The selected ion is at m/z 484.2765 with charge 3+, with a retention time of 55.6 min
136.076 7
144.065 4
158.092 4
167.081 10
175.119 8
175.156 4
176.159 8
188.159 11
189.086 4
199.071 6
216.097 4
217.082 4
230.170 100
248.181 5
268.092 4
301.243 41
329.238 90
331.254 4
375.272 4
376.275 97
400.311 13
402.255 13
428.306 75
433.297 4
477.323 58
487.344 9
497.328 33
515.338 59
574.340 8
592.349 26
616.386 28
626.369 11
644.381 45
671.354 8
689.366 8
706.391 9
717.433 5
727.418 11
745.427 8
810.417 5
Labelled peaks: 376.28 y1+ +K(tmt); 477.32 y2+ +T; 592.35 y3+ +D; 706.39 y4+ +N; 329.24 b1+ +(tmt)-V; 428.31 b2+ +V; 515.34 b3+ +S; 644.38 b4+ +E; 745.43 b5+ +T; 574.34 y3-H2O+; 689.37 y4-NH3+; 497.33 b3-H2O+; 626.37 b4-H2O+; 727.42 b5-H2O+; 301.24 a1+; 400.31 a2+; 487.34 a3+; 616.39 a4+; 717.43 a5+; 189.09 SE-CO internal; 199.07 SE-H2O internal; 216.10 TN internal; 217.08 SE internal; 230.17 cleaved tag
Candidate: (tmt)-VVSETNDTK(tmt)
Assignment confidence: 99%
Monoisotopic mass: 1449.8081 Da
Mass error: -0.3 ppm
Cleavages seen: 8 of 8
Protein's organism: Homo sapiens
Neutral mass: 1449.808 Da
Order not fixed by the main ion series: none

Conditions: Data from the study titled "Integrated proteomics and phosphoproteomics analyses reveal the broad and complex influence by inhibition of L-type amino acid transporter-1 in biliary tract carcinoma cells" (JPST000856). The sample was taken from Homo sapiens. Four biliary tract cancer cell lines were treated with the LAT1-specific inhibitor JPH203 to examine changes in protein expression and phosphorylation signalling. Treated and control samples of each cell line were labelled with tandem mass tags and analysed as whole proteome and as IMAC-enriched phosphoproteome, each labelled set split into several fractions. Digested with trypsin. Instrument = Q Exactive.